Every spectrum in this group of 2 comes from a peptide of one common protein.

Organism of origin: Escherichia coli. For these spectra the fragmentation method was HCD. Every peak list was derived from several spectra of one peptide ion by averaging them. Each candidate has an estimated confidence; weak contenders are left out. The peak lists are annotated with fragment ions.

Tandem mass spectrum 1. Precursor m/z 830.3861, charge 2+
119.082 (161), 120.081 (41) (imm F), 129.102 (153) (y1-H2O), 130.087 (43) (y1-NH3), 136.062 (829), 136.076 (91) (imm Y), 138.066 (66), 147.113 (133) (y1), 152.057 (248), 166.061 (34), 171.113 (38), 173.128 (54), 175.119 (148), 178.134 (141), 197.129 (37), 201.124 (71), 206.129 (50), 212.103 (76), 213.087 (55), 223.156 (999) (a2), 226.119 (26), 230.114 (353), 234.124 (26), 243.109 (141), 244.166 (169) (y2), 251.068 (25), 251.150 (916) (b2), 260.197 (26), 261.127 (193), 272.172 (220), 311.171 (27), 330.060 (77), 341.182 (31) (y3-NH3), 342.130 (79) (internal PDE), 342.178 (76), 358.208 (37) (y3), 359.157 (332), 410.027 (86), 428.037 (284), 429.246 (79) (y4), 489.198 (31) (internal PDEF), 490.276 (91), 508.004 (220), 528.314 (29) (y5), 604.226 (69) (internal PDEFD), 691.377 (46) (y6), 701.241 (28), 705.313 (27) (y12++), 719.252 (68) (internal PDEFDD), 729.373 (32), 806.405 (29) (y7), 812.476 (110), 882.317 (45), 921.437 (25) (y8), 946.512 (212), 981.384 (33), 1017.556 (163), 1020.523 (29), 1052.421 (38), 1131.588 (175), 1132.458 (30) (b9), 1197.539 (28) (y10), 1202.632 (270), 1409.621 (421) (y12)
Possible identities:
#1 HLPDEFDDYVANPK (prob. 0.99)

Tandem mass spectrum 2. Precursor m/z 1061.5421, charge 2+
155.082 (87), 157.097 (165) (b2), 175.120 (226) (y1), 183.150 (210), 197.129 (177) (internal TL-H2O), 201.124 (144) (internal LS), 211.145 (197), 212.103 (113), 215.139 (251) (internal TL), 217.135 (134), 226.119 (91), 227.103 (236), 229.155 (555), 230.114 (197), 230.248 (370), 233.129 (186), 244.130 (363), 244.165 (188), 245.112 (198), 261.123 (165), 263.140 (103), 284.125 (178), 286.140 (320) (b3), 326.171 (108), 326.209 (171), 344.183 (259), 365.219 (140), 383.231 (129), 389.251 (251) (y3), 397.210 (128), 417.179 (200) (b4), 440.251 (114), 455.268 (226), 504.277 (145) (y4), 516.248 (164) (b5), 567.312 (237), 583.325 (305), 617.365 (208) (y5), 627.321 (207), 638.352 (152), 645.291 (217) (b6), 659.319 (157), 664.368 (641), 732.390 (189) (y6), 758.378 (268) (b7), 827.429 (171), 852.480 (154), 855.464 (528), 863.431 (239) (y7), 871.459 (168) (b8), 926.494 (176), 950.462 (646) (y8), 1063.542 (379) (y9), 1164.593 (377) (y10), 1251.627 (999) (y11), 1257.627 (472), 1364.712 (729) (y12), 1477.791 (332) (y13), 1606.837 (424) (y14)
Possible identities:
#1 GVEMVEILSTLSMDIDTLR (prob. 0.99)

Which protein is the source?
GTP pyrophosphokinase (relA, P0AG20).

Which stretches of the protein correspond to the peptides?
GVEMVEILSTLSMDIDTLR (59-77), HLPDEFDDYVANPK (302-315).

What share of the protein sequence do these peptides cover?
4%, that is 33 of 744 residues.